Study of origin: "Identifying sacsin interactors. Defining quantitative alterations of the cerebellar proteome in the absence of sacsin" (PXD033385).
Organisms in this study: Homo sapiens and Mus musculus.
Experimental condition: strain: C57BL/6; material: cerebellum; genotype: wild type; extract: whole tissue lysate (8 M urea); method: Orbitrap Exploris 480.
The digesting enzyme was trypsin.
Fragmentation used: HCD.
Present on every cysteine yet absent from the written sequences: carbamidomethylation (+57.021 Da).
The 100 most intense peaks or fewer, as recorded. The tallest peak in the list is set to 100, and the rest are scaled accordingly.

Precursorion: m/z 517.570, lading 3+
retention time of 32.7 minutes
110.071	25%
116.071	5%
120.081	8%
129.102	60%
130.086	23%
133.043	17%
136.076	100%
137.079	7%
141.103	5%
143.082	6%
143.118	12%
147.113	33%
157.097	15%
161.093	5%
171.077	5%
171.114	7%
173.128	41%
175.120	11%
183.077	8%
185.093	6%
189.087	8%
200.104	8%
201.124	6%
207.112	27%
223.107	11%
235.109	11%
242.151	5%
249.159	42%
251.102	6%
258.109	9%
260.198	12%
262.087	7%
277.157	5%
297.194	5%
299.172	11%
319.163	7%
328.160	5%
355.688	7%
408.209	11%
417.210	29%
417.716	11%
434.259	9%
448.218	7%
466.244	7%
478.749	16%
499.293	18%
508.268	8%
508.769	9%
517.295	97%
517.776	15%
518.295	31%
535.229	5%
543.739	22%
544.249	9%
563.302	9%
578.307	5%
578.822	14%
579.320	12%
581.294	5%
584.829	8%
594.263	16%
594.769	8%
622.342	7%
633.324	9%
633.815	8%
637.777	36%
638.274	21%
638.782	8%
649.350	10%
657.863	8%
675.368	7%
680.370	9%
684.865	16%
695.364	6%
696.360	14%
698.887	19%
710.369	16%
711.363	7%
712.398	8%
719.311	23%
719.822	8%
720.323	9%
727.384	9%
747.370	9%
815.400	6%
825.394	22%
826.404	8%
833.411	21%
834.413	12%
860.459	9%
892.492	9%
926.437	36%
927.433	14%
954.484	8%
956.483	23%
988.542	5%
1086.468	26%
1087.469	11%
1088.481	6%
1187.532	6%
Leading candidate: IYSTCTDFERMK, confident
Precursor neutral mass: 1549.688 Da
Order not fixed by the main ion series: R10-M11
Ion assignments: 147.113 (y1), 434.259 (y3), 563.302 (y4), 710.369 (y5), 355.688 (y5++), 825.394 (y6), 926.437 (y7), 1086.468 (y8), 543.739 (y8++), 1187.532 (y9), 594.263 (y9++), 637.777 (y10++), 719.311 (y11++), 277.157 (b2), 129.102 (y1-H2O), 130.086 (y1-NH3), 535.229 (y8-NH3++), 249.159 (a2), 120.081 (imm(F)), 133.043 (imm(C(cam))), 136.076 (imm(Y)), 137.079 (imm(Y) 13C), 594.769 (y9++ 13C), 638.274 (y10++ 13C), 826.404 (y6 13C), 927.433 (y7 13C), 1087.469 (y8 13C), 1088.481 (y8 13C2)